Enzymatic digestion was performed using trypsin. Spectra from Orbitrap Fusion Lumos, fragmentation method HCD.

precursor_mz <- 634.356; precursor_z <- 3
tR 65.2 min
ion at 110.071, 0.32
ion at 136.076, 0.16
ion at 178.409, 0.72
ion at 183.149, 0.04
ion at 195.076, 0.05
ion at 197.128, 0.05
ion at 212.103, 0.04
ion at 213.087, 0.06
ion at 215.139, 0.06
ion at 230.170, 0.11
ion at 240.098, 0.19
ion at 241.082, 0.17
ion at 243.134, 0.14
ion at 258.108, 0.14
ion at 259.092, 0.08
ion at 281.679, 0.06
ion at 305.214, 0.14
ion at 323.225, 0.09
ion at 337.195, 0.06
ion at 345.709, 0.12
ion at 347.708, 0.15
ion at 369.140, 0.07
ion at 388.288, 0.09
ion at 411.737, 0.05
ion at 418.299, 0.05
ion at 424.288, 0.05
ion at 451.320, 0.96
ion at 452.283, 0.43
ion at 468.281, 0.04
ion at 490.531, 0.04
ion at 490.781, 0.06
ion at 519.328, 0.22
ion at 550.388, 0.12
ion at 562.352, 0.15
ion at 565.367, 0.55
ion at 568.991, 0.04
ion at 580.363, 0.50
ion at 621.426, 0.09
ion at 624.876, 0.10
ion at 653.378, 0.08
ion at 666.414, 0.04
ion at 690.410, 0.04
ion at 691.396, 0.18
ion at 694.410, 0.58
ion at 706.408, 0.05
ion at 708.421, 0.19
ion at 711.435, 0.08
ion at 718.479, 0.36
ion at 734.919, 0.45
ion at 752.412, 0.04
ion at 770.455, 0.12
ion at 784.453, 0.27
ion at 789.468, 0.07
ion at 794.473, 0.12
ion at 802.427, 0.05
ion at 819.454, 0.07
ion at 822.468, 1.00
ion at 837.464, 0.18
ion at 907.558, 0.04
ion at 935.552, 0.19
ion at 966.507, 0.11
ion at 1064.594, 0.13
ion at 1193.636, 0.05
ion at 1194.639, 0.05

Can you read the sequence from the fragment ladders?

A neutral mass of 1900.046 Da follows from the precursor at m/z 634.356 with charge 3+.

The y series is read from the C-terminus and starts from water plus a proton (19.018):
y1 451.320: +432.302 = K(+304.21)
y2 580.363: +129.043 = E
y3 708.421: +128.058 = Q
y4 837.464: +129.043 = E
y5 966.507: +129.043 = E
Final y -> MH+: 934.55 = an open gap

For the b series, read from the N-terminus and start from a proton (1.007):
b1 452.283: +451.276 = F with the terminal +304.21
b2 565.367: +113.084 = L/I
b3 694.410: +129.043 = E
b4 822.468: +128.058 = Q
b5 935.552: +113.084 = L/I
b6 1064.594: +129.042 = E
b7 1193.636: +129.042 = E
Subtracting water and the last b ion from MH+: 689.41 = an open gap

Peptide matched to the spectrum: (tmtpro)-FLEQLEEQEK(tmtpro), computed mass 1900.044 Da. The ladders do not distinguish L from I.

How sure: 0.99
Ions assigned: [(215.139, "int. LE-CO"), (240.098, "int. EQ-H2O"), (241.082, "int. EE-H2O"), (243.134, "int. LE"), (258.108, "int. EQ"), (259.092, "int. EE"), (281.679, "y2-H2O²⁺"), (305.214, "whole tag"), (345.709, "y3-H2O²⁺"), (424.288, "a1"), (451.320, "y1"), (452.283, "b1"), (562.352, "y2-H2O"), (565.367, "b2"), (580.363, "y2"), (666.414, "a3"), (690.410, "y3-H2O"), (691.396, "y3-NH3"), (694.410, "b3"), (708.421, "y3"), (794.473, "a4"), (819.454, "y4-H2O"), (822.468, "b4"), (837.464, "y4"), (907.558, "a5"), (935.552, "b5"), (966.507, "y5"), (1064.594, "b6"), (1193.636, "b7"), (1194.639, "b7 iso1")]